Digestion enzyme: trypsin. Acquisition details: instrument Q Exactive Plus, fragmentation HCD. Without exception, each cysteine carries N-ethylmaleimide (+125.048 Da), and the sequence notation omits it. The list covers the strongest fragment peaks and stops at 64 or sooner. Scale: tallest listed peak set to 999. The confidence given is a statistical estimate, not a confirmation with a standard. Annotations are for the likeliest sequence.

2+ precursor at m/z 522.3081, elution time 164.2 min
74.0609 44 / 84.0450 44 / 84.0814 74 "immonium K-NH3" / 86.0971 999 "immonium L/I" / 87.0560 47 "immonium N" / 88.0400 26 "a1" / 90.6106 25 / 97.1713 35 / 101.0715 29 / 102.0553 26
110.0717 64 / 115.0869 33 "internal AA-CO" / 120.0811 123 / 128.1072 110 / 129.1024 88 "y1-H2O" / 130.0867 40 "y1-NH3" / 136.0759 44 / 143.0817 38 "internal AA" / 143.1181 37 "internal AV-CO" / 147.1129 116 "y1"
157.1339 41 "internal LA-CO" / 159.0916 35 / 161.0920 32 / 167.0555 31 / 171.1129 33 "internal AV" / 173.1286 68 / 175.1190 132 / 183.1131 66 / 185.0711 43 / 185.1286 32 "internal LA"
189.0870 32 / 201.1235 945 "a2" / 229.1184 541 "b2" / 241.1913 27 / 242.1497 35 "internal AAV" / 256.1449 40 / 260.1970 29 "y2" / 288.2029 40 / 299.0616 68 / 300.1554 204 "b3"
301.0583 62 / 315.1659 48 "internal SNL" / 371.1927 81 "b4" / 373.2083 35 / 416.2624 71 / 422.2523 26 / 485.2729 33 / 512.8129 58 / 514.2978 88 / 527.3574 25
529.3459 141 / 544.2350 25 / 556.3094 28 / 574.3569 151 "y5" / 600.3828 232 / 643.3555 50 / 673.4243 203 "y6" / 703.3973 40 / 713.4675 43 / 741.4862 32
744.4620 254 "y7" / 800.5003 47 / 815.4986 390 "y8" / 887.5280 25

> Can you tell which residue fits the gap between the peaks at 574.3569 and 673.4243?
It works out to 99.0674, which fits valine (V) (residue mass 99.0684).

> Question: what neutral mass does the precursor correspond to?
That works out to 1042.602 Da: (m/z − 1.00728) × 2.

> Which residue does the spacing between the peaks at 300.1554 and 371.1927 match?
That is a gap of 71.0373, so it matches alanine (A) (residue mass 71.0371).

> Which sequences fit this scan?
- DLAAVSNLLK 0.99

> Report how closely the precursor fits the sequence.
Compared with the calculated m/z (522.3084), the error amounts to -0.6 ppm.

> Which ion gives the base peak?
For m/z 86.0971, the assignment is immonium L/I: the immonium ion of leucine or isoleucine.

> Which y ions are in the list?
y1, y2, y5, y6, y7 and y8.

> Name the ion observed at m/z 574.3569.
Ion: y5. m/z: 574.3569. Corresponds to the last 5 residues (SNLLK), charge 1+.